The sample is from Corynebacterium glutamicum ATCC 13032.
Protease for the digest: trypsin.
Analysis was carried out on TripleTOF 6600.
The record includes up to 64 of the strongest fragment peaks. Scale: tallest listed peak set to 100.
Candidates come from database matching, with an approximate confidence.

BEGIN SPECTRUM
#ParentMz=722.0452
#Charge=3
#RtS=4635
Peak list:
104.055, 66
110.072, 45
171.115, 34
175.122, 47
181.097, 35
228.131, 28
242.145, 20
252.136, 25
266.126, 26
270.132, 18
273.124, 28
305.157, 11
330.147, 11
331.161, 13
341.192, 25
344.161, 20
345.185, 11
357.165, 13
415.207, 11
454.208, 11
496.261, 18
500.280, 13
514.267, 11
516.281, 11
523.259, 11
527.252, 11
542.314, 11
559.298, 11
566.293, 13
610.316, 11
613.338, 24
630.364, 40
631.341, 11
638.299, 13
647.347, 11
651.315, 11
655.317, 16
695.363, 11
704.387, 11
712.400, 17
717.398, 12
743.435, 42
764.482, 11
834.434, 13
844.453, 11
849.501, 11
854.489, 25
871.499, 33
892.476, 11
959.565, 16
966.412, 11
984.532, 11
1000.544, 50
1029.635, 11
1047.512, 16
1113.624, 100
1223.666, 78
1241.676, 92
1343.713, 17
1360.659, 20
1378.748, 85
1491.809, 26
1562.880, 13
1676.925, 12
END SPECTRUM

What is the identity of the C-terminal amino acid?
It is arginine (R).

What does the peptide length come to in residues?
It has 19 residues.

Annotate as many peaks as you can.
{"imm M": 104.055, "imm H": 110.072, "y1": 175.122, "internal HQ": 266.126, "b3": 330.147, "y5-NH3": 613.338, "y5": 630.364, "b12-H2O^2": 638.299, "y6": 743.435, "y7-NH3": 854.489, "y7": 871.499, "y8": 1000.544, "y9": 1113.624, "y10-H2O": 1223.666, "y10": 1241.676, "y11": 1378.748, "y12": 1491.809, "y13": 1562.880, "y14": 1676.925}

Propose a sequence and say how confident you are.
MPTASNALHQLEQLNLVER 0.99

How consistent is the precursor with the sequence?
Expected m/z 722.0442; deviation +1.4 ppm.

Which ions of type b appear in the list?
b3.

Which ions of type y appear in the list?
y1, y5, y6, y7, y8, y9, y10, y11, y12, y13 and y14.

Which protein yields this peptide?
Transcriptional regulators (Cgl2988, Q8NLF4), residues 67 to 85.